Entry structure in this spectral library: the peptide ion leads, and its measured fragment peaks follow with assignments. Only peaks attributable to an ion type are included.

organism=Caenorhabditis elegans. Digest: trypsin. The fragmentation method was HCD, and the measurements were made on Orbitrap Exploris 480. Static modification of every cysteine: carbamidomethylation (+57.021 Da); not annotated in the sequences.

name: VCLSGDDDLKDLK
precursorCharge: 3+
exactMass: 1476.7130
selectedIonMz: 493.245
129.102,100 = y1-H2O;130.086,32 = y1-NH3
133.042,17 = Imm-C(cam);147.112,83 = y1
232.110,23 = a2;260.106,41 = b2
260.196,95 = y2;375.223,12 = y3
503.314,15 = y4;509.751,16 = y9²⁺
553.271,51 = y10²⁺;609.813,19 = y11²⁺
616.404,14 = y5;1018.496,26 = y9
1105.539,48 = y10
Probability: 0.99

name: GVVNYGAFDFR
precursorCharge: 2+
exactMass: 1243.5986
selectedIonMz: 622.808
120.080,38 = Imm-F;129.102,96 = a2
136.075,29 = Imm-Y;157.096,40 = b2
171.148,19 = int(VV-CO);175.118,37 = y1
199.144,8 = int(VV);214.118,34 = int(VN)
250.118,13 = int(NY-CO);256.165,19 = b3
278.113,12 = int(NY);322.185,75 = y2
370.209,9 = b4;584.284,21 = y4
655.316,21 = y5;712.337,100 = y6
875.399,58 = y7;972.417,17 = y8-NH3
989.441,67 = y8;1071.481,11 = y9-NH3
1088.510,26 = y9
Probability: 0.99

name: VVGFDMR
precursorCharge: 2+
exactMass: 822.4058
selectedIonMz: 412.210
120.080,15 = Imm-F;171.148,76 = a2
175.119,20 = y1;199.143,13 = b2
306.158,57 = y2;320.121,5 = int(GFD)
625.273,100 = y5;724.344,24 = y6
Probability: 0.90

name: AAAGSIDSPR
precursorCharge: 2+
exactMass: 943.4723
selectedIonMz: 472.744
129.065,11 = int(AG);143.081,100 = b2
175.119,19 = y1;198.087,5 = int(AGS-H2O)
200.103,5 = int(AAG);214.117,17 = b3
216.097,6 = int(AGS);255.144,9 = y2-NH3
272.171,7 = y2;357.180,7 = y7-H2O²⁺
359.202,39 = y3;392.698,7 = y8-H2O²⁺
587.311,30 = y5;674.342,30 = y6
713.354,5 = y7-H2O;731.363,97 = y7
784.392,6 = y8-H2O;802.400,94 = y8
Probability: 0.99

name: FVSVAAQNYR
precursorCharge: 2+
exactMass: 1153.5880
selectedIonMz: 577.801
120.080,82 = Imm-F;136.075,9 = Imm-Y
143.117,7 = int(VA-CO);158.091,2 = y1-NH3
159.112,12 = int(VS-CO);171.113,3 = int(VA)
175.118,10 = y1;187.106,8 = int(VS)
219.148,71 = a2;247.143,27 = b2
258.144,3 = int(SVA);316.164,16 = b3-H2O
334.176,10 = b3;415.234,2 = b4-H2O
435.194,2 = y3-NH3;452.226,4 = y3
580.281,7 = y4;651.317,27 = y5
705.331,2 = y6-NH3;722.354,55 = y6
821.422,15 = y7;890.449,3 = y8-H2O
908.453,100 = y8;1007.525,5 = y9
Probability: 0.99